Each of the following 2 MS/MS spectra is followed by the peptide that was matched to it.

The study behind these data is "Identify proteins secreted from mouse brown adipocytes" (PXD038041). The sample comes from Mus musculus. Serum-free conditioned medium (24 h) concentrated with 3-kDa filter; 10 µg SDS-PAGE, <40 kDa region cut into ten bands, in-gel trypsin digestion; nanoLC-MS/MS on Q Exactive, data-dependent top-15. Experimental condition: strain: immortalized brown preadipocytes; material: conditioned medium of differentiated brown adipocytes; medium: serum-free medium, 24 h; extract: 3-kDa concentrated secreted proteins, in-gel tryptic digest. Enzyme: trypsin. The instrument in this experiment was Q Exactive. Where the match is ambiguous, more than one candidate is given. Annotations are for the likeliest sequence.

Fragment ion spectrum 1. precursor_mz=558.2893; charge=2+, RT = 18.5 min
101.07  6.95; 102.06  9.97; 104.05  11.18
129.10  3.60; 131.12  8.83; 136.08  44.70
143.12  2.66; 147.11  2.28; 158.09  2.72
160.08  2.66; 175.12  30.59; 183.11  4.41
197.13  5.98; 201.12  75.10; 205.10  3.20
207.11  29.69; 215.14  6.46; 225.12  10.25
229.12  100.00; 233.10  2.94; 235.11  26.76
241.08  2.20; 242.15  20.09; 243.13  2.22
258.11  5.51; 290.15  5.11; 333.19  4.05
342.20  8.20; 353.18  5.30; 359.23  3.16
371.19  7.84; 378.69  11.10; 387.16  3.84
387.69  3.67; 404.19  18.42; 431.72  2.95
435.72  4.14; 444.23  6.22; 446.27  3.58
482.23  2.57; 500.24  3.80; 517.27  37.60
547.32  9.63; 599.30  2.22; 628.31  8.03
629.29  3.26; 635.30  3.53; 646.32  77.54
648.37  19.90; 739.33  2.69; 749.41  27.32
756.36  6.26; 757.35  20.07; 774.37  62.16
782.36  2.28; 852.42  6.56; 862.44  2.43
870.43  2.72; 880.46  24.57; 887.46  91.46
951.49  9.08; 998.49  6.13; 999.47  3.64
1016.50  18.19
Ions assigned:
* 175.12 = y1 +R
* 290.15 = y2 +D
* 404.19 = y3 +N
* 517.27 = y4 +L
* 646.32 = y5 +E
* 774.37 = y6 +Q
* 387.69 = y6 2+
* 887.46 = y7 +L
* 444.23 = y7 2+
* 1016.50 = y8 +E
* 229.12 = b2 +VE
* 342.20 = b3 +L
* 599.30 = b5 +QE
* 158.09 = y1-NH3
* 387.16 = y3-NH3
* 500.24 = y4-NH3
* 628.31 = y5-H2O
* 629.29 = y5-NH3
* 756.36 = y6-H2O
* 757.35 = y6-NH3
* 378.69 = y6-H2O 2+
* 870.43 = y7-NH3
* 435.72 = y7-NH3 2+
* 998.49 = y8-H2O
* 999.47 = y8-NH3
* 201.12 = a2
* 215.14 = internal EL-CO
* 225.12 = internal EL-H2O
* 242.15 = internal LQ
* 243.13 = internal EL
* 258.11 = internal QE
* 353.18 = internal ELQ-H2O
* 371.19 = internal ELQ
* 101.07 = Q immonium
* 102.06 = E immonium
Likeliest peptide: VELQELNDR (0.99)
Monoisotopic mass: 1114.5619 Da

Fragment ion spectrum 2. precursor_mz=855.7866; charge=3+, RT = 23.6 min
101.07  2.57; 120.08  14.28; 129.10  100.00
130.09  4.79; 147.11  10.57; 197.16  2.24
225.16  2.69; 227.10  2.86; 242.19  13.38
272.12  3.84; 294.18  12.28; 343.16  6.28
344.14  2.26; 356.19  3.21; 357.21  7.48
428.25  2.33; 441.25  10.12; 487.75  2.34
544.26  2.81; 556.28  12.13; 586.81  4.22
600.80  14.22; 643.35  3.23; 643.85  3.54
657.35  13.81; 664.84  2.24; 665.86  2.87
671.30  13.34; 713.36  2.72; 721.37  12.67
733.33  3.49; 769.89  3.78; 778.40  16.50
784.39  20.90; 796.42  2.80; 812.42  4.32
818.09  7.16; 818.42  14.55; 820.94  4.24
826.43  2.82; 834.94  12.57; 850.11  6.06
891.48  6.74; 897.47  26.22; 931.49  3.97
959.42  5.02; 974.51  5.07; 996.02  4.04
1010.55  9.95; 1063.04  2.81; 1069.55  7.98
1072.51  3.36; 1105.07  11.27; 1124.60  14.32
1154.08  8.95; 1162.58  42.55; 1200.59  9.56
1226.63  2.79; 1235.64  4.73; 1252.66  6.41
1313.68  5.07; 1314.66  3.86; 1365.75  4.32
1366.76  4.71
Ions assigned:
* 147.11 = y1 +K
* 294.18 = y2 +F
* 441.25 = y3 +F
* 556.28 = y4 +D
* 671.30 = y5 +D
* 784.39 = y6 +L
* 897.47 = y7 +L
* 1010.55 = y8 +L
* 1124.60 = y9 +N
* 1252.66 = y10 +Q
* 1365.75 = y11 +L
* 796.42 = y13 2+ +PE
* 931.49 = y15 2+ +RN
* 996.02 = y16 2+ +E
* 1069.55 = y17 2+ +F
* 1105.07 = y18 2+ +A
* 1162.58 = y19 2+ +D
* 1226.63 = y20 2+ +K
* 818.09 = y20 3+
* 242.19 = b2 +IK
* 357.21 = b3 +D
* 428.25 = b4 +A
* 974.51 = b8
* 487.75 = b8 2+
* 1200.59 = b10 +PE
* 600.80 = b10 2+
* 1313.68 = b11 +L
* 657.35 = b11 2+
* 721.37 = b12 2+ +Q
* 778.40 = b13 2+ +N
* 834.94 = b14 2+ +L
* 891.48 = b15 2+ +L
* 1063.04 = b18 2+ +LDD
* 129.10 = y1-H2O
* 130.09 = y1-NH3
* 1235.64 = y10-NH3
* 1154.08 = y19-NH3 2+
* 225.16 = b2-NH3
* 769.89 = b13-NH3 2+
* 826.43 = b14-NH3 2+
* 850.11 = precursor-NH3 3+
* 227.10 = internal PE
* 344.14 = internal LDD
* 356.19 = internal LQN
* 101.07 = Q immonium
* 120.08 = F immonium
* 818.42 = y20 3+ iso1
* 1366.76 = y11 iso1
Likeliest peptide: IKDAFERNPELQNLLLDDFFK (0.99)
Monoisotopic mass: 2564.3275 Da